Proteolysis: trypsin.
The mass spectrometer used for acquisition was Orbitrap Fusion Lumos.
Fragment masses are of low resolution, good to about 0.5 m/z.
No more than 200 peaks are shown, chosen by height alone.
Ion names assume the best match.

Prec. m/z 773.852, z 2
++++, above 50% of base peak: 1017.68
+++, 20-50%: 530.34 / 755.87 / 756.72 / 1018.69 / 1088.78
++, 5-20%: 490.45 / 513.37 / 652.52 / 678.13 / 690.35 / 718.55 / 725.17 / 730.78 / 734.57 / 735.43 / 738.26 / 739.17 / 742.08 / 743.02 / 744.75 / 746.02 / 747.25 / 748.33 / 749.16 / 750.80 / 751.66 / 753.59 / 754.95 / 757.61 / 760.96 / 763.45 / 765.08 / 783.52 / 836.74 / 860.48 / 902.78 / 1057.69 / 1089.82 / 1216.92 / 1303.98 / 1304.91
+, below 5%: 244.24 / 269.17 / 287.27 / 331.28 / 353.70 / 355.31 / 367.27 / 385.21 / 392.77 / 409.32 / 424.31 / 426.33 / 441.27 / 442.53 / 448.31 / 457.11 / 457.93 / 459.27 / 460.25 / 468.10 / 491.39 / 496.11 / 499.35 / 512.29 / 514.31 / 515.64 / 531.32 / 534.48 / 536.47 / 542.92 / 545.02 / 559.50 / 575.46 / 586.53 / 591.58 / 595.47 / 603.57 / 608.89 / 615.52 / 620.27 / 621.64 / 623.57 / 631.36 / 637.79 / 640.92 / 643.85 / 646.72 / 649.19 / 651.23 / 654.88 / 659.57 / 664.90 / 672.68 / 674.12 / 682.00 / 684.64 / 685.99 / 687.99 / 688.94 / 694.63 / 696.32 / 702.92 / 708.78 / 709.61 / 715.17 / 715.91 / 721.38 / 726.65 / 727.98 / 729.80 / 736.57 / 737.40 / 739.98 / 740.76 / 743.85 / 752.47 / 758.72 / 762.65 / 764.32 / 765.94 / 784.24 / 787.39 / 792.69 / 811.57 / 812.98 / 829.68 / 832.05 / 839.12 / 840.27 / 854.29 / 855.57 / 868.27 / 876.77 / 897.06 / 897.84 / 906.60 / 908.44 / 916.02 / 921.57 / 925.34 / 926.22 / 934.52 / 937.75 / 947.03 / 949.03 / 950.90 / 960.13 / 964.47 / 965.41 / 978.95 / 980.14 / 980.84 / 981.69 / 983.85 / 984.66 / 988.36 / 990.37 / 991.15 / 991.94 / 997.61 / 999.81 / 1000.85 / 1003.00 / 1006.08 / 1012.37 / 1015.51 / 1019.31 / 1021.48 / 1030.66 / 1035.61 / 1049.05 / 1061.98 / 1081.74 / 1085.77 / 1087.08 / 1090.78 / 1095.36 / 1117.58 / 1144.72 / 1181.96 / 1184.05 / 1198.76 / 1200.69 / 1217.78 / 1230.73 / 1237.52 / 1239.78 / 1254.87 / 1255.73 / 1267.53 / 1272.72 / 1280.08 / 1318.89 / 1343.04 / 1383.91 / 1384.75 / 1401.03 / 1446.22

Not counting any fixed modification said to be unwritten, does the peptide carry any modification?
No, none to report.

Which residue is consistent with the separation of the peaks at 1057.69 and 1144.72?
Delta = 87.03; match: serine (S) (residue mass 87.03).

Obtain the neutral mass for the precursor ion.
Evaluating 2 × (m/z − 1.00728) gives 1545.689 Da.

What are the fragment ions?
y9+ = 1017.68, y9+ isotope = 1018.69, b5+ = 530.34, y10+ = 1088.78, y12++ = 652.52, precursor-H2O++ = 765.08, y10+ isotope = 1089.82, b5-NH3+ = 513.37, y4+ = 490.45, y6+ = 718.55, b10+ = 1057.69, b5-H2O+ = 512.29, b8-H2O+ = 811.57, b2+ = 244.24, y11-H2O+ = 1198.76, b11+ = 1144.72, b4+ = 459.27, b5+ isotope = 531.32, b5-NH3+ isotope = 514.31

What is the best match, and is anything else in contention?
1) NESQAPSDDISQQK	99%

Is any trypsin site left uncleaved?
Zero.